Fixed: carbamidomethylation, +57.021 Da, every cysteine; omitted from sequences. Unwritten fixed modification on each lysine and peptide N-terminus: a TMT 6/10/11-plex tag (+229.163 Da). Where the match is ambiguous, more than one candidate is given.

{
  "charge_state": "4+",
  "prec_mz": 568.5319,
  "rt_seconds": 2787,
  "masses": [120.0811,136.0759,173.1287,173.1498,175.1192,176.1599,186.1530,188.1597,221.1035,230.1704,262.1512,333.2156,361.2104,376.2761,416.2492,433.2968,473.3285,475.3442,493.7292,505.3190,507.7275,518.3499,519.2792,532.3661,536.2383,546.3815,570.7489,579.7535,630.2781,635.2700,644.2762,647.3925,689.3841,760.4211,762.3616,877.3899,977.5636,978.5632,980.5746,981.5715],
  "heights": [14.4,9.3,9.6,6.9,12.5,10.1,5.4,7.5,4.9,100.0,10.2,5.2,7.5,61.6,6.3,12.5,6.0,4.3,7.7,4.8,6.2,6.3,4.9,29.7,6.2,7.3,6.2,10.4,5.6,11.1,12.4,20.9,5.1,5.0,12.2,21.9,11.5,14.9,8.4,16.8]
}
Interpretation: WGSSDDHGSEHTVDGVK
Posterior probability: 99%
Modifications: only the fixed ones | Formula: C91[13C]8H149N25[15N]2O34 | Mass error: +0.7 ppm | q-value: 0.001 | Protein match: Carbonic anhydrase 3 (Ca3, P16015) | Organism: Mus musculus | Stretches of unproven order: G2-D5, H11-V13
Fragment matches:
- intact tag, 230.1704
- y1, 376.2761
- y3, 532.3661
- b6, 877.3899
- y4, 647.3925
- b10(2+), 644.2762
- b5, 762.3616
- b10-H2O(2+), 635.2700
- b9(2+), 579.7535
- b1, 416.2492
- b7(2+), 507.7275
- b9-H2O(2+), 570.7489
- b8(2+), 536.2383
- y2, 475.3442

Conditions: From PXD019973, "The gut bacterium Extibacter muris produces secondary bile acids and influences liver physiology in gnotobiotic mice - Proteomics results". The sample analysed here came from Mus musculus. Sample conditions: material: liver. The digestion used trypsin. Mass spectrometer: Q Exactive HF.